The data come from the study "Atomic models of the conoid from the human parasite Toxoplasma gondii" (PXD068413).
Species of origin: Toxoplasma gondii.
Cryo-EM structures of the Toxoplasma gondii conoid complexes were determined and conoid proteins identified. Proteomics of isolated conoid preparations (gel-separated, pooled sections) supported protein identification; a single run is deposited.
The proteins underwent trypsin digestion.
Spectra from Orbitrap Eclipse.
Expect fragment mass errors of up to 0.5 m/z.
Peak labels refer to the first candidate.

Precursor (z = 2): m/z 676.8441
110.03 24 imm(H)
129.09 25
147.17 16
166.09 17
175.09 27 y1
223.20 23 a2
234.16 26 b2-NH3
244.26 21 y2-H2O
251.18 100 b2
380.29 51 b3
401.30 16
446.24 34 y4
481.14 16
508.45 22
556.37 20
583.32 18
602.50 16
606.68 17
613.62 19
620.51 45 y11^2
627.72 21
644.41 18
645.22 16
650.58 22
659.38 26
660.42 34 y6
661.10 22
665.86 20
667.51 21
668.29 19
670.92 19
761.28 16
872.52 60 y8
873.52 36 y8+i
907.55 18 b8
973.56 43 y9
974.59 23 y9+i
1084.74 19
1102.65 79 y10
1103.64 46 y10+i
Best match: LHETPDVDALSR (prob. 99%)
Mods: none
Calculated monoisotopic mass: 1351.6732 Da
Precursor mass error: +0.3 ppm
From protein: DEAD/DEAH box helicase domain-containing protein (TGME49_208842, S8GUT9)
Protein positions: 334-345
Observed mass: 1351.674 Da
Stretches of unproven order: P5-D6, V7-D8, A9-S11